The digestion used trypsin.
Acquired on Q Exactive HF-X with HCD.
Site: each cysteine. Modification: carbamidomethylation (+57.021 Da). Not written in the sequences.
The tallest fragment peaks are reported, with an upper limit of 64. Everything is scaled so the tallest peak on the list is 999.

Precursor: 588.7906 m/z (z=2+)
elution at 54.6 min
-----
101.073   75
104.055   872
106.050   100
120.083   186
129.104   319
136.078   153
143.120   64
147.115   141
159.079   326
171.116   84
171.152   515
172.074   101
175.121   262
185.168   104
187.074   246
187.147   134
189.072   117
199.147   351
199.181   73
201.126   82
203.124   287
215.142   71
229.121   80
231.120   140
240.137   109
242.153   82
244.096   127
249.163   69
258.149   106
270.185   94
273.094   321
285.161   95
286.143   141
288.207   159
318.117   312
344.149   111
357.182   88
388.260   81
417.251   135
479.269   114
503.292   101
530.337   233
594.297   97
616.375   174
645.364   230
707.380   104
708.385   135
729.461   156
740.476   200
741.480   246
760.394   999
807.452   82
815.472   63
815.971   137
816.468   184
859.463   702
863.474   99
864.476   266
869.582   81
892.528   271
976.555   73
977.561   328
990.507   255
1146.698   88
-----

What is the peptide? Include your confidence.
N[+0.9840]AMVDDLLER (confidence 0.98)

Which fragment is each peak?
Imm-M	104.055
a2	159.079
y1	175.121
b2	187.074
b3	318.117
int DDL	344.149
y3	417.251
y4	530.337
y5	645.364
y6	760.394
y7	859.463
y8	990.507

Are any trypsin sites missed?
Zero.

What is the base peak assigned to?
It is y6 at m/z 760.394: the last 6 residues (DDLLER), charge 1+.

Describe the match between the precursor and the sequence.
+14.8 ppm, based on a calculated m/z of 588.7819.